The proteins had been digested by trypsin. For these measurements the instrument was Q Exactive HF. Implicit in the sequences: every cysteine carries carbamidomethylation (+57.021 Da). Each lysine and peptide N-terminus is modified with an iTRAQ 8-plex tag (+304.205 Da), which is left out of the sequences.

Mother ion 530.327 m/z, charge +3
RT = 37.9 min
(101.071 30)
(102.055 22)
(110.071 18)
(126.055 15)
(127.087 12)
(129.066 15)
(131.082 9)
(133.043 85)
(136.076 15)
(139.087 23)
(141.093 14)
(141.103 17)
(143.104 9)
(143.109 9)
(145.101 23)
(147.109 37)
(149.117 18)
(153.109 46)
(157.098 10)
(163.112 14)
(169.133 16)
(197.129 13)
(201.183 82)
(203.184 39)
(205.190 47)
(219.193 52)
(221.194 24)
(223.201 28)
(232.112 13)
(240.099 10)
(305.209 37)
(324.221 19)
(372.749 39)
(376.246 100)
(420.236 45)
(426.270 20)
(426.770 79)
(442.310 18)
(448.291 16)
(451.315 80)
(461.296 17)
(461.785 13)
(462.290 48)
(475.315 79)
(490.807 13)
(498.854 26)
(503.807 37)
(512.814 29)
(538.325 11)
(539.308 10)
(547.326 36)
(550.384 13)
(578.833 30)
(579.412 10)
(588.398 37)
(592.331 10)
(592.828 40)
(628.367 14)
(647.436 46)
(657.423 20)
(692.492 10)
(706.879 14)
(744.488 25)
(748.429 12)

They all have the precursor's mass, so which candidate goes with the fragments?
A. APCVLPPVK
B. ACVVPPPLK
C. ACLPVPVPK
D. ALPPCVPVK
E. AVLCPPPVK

Result: E, AVLCPPPVK.

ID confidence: 99%
Assigned peaks: 133.043 is Imm-C(cam) | 305.209 is cleaved tag | 324.221 is y3++ | 372.749 is y4++ | 376.246 is b1 | 451.315 is y1 | 475.315 is b2 | 550.384 is y2 | 588.398 is b3 | 647.436 is y3 | 744.488 is y4 | 748.429 is b4